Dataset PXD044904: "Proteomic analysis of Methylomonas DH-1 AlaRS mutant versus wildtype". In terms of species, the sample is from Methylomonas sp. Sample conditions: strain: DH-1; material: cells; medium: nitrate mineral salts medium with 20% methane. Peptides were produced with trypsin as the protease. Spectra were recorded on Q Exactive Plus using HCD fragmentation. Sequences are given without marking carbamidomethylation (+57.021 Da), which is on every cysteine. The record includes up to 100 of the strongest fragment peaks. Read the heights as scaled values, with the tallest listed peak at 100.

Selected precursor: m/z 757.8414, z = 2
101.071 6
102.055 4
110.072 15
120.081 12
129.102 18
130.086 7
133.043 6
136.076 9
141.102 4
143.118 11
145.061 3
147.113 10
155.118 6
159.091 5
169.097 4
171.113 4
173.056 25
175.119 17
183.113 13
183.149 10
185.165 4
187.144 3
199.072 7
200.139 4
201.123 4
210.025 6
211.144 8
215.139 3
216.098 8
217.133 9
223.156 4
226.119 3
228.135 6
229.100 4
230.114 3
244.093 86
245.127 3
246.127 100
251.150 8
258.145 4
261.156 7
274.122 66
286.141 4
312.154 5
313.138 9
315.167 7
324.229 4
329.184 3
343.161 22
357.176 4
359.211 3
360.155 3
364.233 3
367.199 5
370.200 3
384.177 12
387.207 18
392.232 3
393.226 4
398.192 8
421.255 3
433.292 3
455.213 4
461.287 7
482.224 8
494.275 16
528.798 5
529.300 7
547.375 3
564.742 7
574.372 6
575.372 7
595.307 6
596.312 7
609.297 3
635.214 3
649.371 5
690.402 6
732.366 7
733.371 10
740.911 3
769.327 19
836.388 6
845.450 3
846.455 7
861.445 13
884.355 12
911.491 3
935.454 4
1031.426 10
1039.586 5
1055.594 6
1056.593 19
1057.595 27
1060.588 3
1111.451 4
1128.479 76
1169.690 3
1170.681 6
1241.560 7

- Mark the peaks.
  [(120.081, "immonium F"), (133.043, "a1"), (175.119, "y1"), (246.127, "a2"), (274.122, "b2"), (324.229, "internal-LIP"), (359.211, "a3"), (360.155, "internal-PFD"), (387.207, "b3"), (393.226, "y3"), (494.275, "y4"), (564.742, "y9 2+"), (609.297, "y5"), (635.214, "internal-PFDCD"), (769.327, "y6"), (884.355, "y7"), (1031.426, "y8"), (1111.451, "y9-NH3"), (1128.479, "y9"), (1241.560, "y10")]

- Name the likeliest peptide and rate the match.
  CLIPFDCDTFAR
ID confidence: secure

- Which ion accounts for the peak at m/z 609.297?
  The signal at m/z 609.297 is annotated y5: the last 5 residues (DTFAR), charge 1+.